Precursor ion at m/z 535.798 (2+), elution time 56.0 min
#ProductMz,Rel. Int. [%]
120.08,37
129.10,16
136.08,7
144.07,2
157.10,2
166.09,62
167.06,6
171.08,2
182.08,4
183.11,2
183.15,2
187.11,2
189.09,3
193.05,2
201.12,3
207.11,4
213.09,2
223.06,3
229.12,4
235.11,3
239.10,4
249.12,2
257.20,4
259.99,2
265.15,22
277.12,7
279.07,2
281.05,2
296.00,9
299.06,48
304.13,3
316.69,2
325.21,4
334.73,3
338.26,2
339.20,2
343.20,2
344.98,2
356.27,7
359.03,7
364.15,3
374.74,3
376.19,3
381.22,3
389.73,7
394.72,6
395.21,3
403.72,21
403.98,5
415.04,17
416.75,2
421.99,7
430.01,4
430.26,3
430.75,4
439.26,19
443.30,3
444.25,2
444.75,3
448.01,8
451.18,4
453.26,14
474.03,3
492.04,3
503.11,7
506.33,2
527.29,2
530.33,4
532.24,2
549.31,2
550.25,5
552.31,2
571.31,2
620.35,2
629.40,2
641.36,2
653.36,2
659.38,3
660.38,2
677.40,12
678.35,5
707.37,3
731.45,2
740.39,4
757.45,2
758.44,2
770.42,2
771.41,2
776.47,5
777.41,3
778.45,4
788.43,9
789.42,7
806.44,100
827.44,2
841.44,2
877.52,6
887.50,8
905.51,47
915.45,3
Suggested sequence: KKVSSFEVF [confident, 99%]
PTMs: none; Formula: C51H79N11O14; Theoretical neutral mass: 1069.5808 Da; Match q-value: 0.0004; From protein: Doublecortin domain-containing protein 2 (DCDC2, Q9UHG0); Protein's organism: Homo sapiens; Precursor neutral mass: 1069.581 Da
Assigned peaks: 120.08 immonium F | 166.09 y1 | 187.11 internal VS | 201.12 internal EV-28 | 207.11 internal SF-28 | 229.12 internal EV | 235.11 internal SF | 249.12 internal FE-28 | 257.20 b2 | 265.15 y2 | 277.12 internal FE | 338.26 b3-18 | 339.20 b6^2 | 356.27 b3 | 364.15 internal SFE | 376.19 y3-18 | 394.72 b7-18^2 | 395.21 b7-17^2 | 403.72 b7^2 | 443.30 b4 | 444.25 b8-18^2 | 444.75 b8-17^2 | 451.18 internal SSFE | 453.26 b8^2 | 530.33 b5 | 659.38 b6-18 | 660.38 b6-17 | 677.40 b6 | 778.45 a7 | 788.43 b7-18 | 789.42 b7-17 | 806.44 b7 | 877.52 a8 | 887.50 b8-18 | 905.51 b8

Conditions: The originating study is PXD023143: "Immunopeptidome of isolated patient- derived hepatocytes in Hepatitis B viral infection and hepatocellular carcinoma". Species sampled: Homo sapiens. The samples were not digested with a protease. Note that the data were acquired on Orbitrap Fusion Lumos with HCD fragmentation.